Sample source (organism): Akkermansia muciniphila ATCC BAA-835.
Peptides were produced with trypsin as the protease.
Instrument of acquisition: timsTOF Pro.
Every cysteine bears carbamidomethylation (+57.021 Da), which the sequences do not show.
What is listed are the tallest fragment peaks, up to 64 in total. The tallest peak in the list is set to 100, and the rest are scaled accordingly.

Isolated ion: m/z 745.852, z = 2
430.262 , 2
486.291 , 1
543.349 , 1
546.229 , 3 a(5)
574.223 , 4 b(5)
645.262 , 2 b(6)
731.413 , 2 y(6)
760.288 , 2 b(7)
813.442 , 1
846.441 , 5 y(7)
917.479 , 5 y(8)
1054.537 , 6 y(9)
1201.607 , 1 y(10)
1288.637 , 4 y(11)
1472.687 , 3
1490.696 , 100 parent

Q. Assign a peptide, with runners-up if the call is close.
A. SDSFHAN[+0.9840]GWSLIR
Probability correct: 0.99